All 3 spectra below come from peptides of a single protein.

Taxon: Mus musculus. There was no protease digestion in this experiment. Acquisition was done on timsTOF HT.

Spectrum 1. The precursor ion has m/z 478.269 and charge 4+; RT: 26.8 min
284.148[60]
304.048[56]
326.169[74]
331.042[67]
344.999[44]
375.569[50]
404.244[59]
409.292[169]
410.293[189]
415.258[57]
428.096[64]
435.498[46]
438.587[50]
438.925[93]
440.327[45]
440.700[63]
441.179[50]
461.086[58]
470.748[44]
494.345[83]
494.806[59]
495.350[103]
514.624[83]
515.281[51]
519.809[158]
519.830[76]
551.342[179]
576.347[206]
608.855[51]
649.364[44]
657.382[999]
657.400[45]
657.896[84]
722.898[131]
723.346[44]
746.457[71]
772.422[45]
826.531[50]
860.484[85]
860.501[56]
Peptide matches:
#1 TAPVPMPDLKNVRSKIGS [near certain, 99%]
Labelled peaks: {"326.17": "internal PDL", "404.24": "y4", "438.59": "y12 3+", "441.18": "internal PMPD", "494.81": "y9 2+", "514.62": "y14 3+", "551.34": "y10 2+", "608.86": "y11 2+", "657.38": "y12 2+", "722.90": "y13 2+", "746.46": "y7", "860.48": "y16-H2O 2+", "860.50": "y8"}

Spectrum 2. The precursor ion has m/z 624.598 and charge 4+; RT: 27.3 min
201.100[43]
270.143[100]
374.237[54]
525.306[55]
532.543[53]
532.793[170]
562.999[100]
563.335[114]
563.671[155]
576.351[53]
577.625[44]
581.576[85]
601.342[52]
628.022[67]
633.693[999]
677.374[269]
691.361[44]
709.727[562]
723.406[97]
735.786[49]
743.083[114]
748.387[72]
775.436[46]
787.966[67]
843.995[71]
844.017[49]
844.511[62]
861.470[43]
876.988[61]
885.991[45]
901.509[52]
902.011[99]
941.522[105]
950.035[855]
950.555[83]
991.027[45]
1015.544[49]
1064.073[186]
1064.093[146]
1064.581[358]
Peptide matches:
#1 TAPVPMPDLKNVRSKIGSTENLK [near certain, 99%]
Labelled peaks: {"270.14": "b3", "374.24": "y3", "525.31": "y14 3+", "563.00": "y15 3+", "563.34": "y15 3+ isotope", "563.67": "y15 3+ 2nd isotope", "581.58": "y21 4+", "601.34": "y16 3+", "633.69": "y17 3+", "677.37": "y18 3+", "691.36": "y6", "709.73": "y19 3+", "723.41": "y13 2+", "748.39": "y7", "844.00": "y15 2+", "861.47": "y8", "901.51": "y16 2+", "902.01": "y16 2+ isotope", "941.52": "y17-NH3 2+", "950.04": "y17 2+"}

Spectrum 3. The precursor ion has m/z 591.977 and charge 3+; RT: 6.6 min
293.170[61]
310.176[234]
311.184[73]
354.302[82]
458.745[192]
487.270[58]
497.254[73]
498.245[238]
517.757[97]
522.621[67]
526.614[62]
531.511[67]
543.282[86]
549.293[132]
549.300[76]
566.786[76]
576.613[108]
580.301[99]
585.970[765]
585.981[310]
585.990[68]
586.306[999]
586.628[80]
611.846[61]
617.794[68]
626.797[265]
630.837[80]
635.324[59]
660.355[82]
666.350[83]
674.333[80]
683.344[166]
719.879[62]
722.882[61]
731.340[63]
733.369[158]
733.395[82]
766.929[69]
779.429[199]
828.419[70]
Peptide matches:
#1 ENAKAKTDHGAEIVYK [near certain, 99%]
Labelled peaks: {"310.18": "y2", "458.75": "y8 2+", "487.27": "y13 3+", "498.25": "b9 2+", "517.76": "b10-H2O 2+", "566.79": "y10 2+", "585.97": "prec-H2O 3+", "586.31": "prec-NH3 3+", "617.79": "b12-H2O 2+", "626.80": "b12 2+", "630.84": "y11 2+", "666.35": "y12 2+", "674.33": "b13-H2O 2+", "683.34": "b13 2+", "779.43": "y7"}

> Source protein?
Microtubule-associated protein tau (Mapt, P10637).

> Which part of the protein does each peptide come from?
TAPVPMPDLKNVRSKIGS (537-554), TAPVPMPDLKNVRSKIGSTENLK (537-559), ENAKAKTDHGAEIVYK (672-687).

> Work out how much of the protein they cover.
5% (39 of 733 residues).